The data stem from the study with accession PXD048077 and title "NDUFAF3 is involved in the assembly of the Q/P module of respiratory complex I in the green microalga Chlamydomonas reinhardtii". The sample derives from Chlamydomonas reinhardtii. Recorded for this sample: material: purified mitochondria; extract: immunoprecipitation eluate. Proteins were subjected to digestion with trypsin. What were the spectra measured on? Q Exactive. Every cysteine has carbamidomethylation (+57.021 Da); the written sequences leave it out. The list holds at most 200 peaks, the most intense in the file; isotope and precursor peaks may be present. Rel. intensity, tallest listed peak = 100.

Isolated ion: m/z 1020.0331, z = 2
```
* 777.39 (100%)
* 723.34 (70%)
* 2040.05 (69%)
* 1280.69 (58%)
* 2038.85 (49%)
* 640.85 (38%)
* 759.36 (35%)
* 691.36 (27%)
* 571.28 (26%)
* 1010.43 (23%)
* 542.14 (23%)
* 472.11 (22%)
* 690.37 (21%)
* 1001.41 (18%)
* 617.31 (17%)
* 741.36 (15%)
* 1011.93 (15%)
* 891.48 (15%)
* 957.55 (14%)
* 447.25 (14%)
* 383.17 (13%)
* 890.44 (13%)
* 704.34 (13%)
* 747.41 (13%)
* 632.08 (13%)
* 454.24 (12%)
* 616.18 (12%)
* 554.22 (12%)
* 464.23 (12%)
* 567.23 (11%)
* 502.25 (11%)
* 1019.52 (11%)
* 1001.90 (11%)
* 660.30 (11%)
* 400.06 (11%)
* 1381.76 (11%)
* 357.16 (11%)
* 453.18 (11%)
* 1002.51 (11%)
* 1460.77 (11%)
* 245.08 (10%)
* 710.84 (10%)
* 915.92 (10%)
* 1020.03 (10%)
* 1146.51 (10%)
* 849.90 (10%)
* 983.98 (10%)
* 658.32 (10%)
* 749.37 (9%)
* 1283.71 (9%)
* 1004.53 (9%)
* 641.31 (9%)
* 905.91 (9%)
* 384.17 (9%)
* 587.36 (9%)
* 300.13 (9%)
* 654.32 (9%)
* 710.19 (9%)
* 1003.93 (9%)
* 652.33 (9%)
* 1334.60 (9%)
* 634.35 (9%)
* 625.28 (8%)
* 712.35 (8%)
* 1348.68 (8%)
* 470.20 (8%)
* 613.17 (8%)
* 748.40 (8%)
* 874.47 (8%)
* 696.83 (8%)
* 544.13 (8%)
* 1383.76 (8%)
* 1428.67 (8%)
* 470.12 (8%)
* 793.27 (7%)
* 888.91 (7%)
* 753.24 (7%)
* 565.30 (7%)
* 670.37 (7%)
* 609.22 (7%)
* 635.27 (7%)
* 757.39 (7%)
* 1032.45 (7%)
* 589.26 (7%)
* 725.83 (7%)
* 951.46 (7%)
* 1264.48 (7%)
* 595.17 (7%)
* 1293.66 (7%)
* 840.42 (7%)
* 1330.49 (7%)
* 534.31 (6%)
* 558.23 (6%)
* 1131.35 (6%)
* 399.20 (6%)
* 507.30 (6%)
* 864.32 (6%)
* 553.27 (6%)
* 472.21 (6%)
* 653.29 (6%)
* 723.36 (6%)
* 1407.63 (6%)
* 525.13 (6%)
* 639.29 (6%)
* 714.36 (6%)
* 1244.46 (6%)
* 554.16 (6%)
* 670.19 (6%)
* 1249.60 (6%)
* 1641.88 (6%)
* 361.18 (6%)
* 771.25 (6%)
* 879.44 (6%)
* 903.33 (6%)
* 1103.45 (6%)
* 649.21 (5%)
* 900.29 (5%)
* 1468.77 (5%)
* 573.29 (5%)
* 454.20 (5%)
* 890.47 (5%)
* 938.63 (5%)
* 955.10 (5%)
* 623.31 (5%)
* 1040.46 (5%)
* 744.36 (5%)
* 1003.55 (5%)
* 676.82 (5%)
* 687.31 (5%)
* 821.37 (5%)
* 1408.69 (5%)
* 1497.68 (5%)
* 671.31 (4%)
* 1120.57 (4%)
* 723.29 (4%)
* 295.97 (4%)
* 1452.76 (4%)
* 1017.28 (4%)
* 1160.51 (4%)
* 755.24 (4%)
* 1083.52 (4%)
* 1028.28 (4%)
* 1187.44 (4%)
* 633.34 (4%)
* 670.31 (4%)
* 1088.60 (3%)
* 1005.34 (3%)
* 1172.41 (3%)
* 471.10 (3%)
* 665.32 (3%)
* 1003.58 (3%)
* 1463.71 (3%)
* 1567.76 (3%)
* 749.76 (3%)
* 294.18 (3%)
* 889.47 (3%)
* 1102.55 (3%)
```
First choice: GGGGAVTASTPPEPLPAAVDFK (good)
PTMs: none | Formula: C91H143N23O30 | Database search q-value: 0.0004 | Protein: CRM domain-containing protein (CHLRE_14g625901v5, A0A2K3CYB2) | Residues: 167-188 | Taxon: Chlamydomonas reinhardtii | Order taken from the database: G1-A5, T7-A8, P11-E13, P14-L15, P16-A17, A18-K22
Peak assignments:
- 747.41: y7
- 957.55: y9
- 1280.69: y12
- 640.85: y12++
- 1381.76: y13
- 691.36: y13++
- 1468.77: y14
- 300.13: b5
- 399.20: b6
- 571.28: b8
- 658.32: b9
- 759.36: b10
- 1460.77: b17
- 633.34: y6-NH3
- 553.27: b8-H2O
- 741.36: b10-H2O
- 1020.03: precursor++
- 361.18: int(TAST)